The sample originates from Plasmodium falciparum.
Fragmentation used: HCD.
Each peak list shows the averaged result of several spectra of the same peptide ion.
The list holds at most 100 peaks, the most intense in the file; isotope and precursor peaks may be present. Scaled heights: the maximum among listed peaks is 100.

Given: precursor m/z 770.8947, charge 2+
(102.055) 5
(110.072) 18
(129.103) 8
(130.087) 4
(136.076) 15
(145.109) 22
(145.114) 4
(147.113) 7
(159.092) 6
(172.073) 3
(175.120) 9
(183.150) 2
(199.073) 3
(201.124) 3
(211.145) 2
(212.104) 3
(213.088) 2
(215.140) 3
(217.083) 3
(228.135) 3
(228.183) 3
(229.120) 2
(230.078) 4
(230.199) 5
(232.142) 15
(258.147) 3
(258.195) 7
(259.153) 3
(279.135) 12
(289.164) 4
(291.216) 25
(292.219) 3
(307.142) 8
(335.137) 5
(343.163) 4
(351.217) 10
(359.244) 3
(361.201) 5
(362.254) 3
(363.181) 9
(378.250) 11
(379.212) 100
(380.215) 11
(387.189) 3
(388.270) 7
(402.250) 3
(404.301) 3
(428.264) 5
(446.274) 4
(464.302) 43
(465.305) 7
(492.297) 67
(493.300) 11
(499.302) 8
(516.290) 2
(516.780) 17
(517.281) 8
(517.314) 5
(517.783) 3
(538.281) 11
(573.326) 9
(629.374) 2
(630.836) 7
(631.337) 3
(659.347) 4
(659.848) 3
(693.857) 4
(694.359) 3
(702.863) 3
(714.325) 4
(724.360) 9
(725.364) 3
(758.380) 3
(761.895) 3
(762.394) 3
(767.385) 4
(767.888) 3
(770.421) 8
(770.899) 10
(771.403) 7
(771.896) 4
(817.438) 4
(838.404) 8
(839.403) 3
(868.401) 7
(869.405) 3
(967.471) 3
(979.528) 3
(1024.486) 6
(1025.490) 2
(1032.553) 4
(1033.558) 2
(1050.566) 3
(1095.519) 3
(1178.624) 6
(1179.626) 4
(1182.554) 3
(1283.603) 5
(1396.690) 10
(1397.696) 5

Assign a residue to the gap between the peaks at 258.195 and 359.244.
The two peaks differ by 101.049; this matches threonine (T), residue mass 101.048.

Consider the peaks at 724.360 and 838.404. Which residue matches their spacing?
Observed 114.044, residue mass 114.043, matched to asparagine (N).

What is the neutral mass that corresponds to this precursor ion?
It comes to 1539.775 Da, via (m/z − 1.00728) × 2.

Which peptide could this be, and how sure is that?
1. [+144.1021]-LTSAWNWC[+57.0215]SK[+144.1021] - 0.99

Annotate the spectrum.
291.216: y_1 +K[+144.1021], 378.250: y_2 +S, 538.281: y_3 +C[+57.0215], 724.360: y_4 +W, 838.404: y_5 +N, 1024.486: y_6 +W, 1095.519: y_7 +A, 1182.554: y_8 +S, 1283.603: y_9 +T, 258.195: b_1 +[+144.1021]-L, 359.244: b_2 +T, 446.274: b_3 +S, 517.314: b_4 +A, 817.438: b_6 +WN, 428.264: b_3-18, 499.302: b_4-18, 230.199: a_1, 761.895: p-18(2+), 770.899: p(2+), 159.092: Imm-W, 145.109: whole tag, 292.219: y_1 iso1, 725.364: y_4 iso1, 762.394: p-18(2+) iso1, 771.403: p(2+) iso1, 771.896: p(2+) iso2, 839.403: y_5 iso1, 1025.490: y_6 iso1

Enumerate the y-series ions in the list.
y1, y2, y3, y4, y5, y6, y7, y8 and y9.

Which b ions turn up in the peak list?
b1, b2, b3, b4 and b6.